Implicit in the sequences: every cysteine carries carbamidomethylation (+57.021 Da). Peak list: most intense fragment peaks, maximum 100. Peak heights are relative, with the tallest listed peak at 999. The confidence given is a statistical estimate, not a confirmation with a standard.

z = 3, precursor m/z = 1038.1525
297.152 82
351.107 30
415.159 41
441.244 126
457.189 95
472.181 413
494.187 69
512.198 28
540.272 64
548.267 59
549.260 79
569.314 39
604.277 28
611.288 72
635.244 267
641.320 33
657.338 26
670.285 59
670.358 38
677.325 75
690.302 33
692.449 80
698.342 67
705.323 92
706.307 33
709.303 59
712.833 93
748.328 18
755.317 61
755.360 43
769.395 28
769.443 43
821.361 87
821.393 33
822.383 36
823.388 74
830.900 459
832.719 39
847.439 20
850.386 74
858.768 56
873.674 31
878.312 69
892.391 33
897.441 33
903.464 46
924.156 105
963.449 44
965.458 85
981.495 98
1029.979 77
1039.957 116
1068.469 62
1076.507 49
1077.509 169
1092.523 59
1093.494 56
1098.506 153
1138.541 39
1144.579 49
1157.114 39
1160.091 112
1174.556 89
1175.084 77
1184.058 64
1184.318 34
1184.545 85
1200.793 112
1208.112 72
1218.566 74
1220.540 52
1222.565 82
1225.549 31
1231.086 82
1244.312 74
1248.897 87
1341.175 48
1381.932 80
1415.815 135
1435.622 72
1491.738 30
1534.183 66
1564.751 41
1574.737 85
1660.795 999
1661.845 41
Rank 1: (+42.01)-AWDGYITNLM(+15.99)AGTPPFVQEAAICGSEAGK - probable
Explained intensity: 36%
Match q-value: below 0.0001
Precursor neutral mass: 3111.436 Da
Stretches of unproven order: A1-D3, T7-L9, M10-T13, P14-V17, Q18-E19, A20-C23, G24-K29
Fragment assignments: y6 548.27, y10 963.45, y12 1220.54, y16 1660.80, y16++ 830.90, b3 415.16, b4 472.18, b5 635.24, b6 748.33, b9 1076.51, y16-NH3++ 822.38, y23-NH3++ 1174.56, y24-NH3++ 1231.09, b13-NH3 1435.62

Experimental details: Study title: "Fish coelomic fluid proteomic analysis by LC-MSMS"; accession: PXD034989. Proteolytic enzyme: trypsin. The mass spectrometer was timsTOF Pro.